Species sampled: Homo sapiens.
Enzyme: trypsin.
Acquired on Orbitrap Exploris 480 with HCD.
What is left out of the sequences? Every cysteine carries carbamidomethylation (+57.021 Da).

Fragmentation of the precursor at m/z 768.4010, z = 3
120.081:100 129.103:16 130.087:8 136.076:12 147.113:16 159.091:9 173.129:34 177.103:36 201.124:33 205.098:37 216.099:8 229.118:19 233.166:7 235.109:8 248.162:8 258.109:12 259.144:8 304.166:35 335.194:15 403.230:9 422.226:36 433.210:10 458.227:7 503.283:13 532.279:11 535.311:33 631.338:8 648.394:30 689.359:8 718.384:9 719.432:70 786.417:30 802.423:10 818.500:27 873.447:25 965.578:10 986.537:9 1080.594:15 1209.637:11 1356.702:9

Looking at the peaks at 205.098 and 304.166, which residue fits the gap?
The gap equals 99.068 and corresponds to valine (V), which has a residue mass of 99.068.

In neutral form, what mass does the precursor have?
Neutral mass: 2302.181 Da; formula: (m/z − 1.00728) × 3.

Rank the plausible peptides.
GFVVEVNTTFEDFVAIISSTK, 0.99

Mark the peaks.
  120.08 imm F
  129.10 y1-H2O
  130.09 y1-NH3
  147.11 y1
  173.13 int. IS-CO
  177.10 a2
  201.12 int. IS
  205.10 b2
  216.10 int. NT
  229.12 int. VE
  248.16 y2
  304.17 b3
  335.19 y3
  422.23 y4
  433.21 int. DFVA
  532.28 b5
  535.31 y5
  648.39 y6
  719.43 y7
  818.50 y8
  965.58 y9
  1080.59 y10
  1209.64 y11
  1356.70 y12